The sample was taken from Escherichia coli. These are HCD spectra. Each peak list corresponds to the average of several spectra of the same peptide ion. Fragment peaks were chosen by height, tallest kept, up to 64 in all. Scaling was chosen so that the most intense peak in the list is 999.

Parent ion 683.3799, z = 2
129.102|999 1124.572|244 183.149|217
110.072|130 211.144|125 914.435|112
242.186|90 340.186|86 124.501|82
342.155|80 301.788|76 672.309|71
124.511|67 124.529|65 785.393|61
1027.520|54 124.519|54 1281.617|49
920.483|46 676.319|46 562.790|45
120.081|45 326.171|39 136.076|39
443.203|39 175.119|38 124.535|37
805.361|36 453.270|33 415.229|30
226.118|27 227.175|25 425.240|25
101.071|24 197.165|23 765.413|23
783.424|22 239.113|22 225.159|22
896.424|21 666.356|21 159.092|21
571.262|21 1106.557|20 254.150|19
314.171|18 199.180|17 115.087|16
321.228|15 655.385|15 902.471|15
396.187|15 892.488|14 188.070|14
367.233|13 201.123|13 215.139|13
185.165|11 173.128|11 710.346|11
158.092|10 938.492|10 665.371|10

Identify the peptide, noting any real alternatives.
* LKPLELTQTHW [99%]

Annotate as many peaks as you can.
[(1124.572, "y9"), (110.072, "imm(H)"), (914.435, "y7"), (242.186, "b2"), (340.186, "internal PLE"), (342.155, "y2"), (672.309, "y5"), (785.393, "y6"), (1027.520, "y8"), (562.790, "y9++"), (443.203, "y3"), (453.270, "internal PLEL"), (101.071, "imm(Q)"), (225.159, "b2-NH3"), (896.424, "y7-H2O"), (159.092, "imm(W)"), (571.262, "y4"), (1106.557, "y9-H2O"), (321.228, "b3-H2O")]

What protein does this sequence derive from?
Transcriptional regulator SlyA (slyA, P0A8W2), residues 24 to 34.